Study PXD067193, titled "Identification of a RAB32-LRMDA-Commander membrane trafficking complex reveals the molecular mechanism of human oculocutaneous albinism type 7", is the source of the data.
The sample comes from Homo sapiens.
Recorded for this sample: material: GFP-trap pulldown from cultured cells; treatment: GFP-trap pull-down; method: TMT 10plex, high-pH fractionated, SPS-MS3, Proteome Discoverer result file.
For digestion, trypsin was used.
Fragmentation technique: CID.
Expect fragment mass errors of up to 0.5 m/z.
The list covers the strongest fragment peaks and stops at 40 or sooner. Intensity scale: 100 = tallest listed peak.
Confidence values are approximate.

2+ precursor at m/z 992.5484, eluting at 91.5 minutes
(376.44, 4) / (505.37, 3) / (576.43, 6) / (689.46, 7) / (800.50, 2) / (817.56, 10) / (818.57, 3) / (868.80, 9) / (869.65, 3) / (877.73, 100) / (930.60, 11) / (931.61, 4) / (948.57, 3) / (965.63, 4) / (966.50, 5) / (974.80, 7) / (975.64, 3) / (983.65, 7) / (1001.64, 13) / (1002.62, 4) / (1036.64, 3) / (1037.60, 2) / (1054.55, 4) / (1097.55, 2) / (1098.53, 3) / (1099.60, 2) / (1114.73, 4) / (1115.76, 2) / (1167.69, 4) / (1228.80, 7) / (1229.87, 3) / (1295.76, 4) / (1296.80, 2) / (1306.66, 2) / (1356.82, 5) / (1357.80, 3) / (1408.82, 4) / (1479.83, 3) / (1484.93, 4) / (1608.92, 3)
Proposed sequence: TEPTAQQNLALQLAEK(tmt)
Confidence: very strong
Molecular formula: C83[13C]4H147N22[15N]O29; Monoisotopic mass: 1983.0840 Da; Explained intensity: 87%
Peak identities: 877.73 y14^2+, 1001.64 y7, 930.60 y6, 817.56 y5, 868.80 y14-H2O^2+, 689.46 y4, 1228.80 y9, 576.43 y3, 1356.82 y10, 966.50 b9-NH3, 965.63 b9-H2O, 1054.55 b10, 1114.73 y8, 1484.93 y11, 376.44 y1, 931.61 y6 isotope, 1002.62 y7 isotope, 1167.69 b11, 1408.82 b13, 1295.76 b12, 505.37 y2, 818.57 y5 isotope, 1608.92 b15, 1479.83 b14, 1357.80 y10 isotope, 1229.87 y9 isotope, 1036.64 b10-H2O, 800.50 y5-NH3, 1115.76 y8 isotope, 1296.80 b12 isotope